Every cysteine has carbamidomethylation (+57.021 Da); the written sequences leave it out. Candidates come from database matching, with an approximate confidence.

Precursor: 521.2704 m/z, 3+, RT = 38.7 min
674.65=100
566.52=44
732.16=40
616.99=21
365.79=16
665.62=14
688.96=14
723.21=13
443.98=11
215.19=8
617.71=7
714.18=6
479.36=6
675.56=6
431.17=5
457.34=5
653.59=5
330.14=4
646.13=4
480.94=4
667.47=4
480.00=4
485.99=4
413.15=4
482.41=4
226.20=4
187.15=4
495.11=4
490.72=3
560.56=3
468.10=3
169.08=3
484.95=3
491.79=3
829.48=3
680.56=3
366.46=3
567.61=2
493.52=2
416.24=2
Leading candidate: VDDTSSAFITPRPR, probability 0.99
PTMs: none
Molecular formula: C67H108N20O23
Mass error: -0.2 ppm
Intensity explained: 69%
Cleavages seen: 6 of 13
Protein match: Zona pellucida sperm-binding protein 3 (ZP3, P79762)
Neutral mass: 1560.789 Da
Order taken from the database: F8-R14
Fragment assignments: 187.15 = a2; 215.19 = b2; 330.14 = b3; 413.15 = b4-H2O; 431.17 = b4; 443.98 = y7++; 479.36 = y8++; 566.52 = y10++; 616.99 = y11++; 665.62 = y12-H2O++; 674.65 = y12++; 723.21 = y13-H2O++ or y13-NH3++; 732.16 = y13++

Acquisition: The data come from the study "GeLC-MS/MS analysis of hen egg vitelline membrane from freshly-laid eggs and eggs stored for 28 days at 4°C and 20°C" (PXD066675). The material is from Gallus gallus. The protease used was trypsin. Run on LTQ Orbitrap Velos. Fragment masses are of low resolution, good to about 0.5 m/z.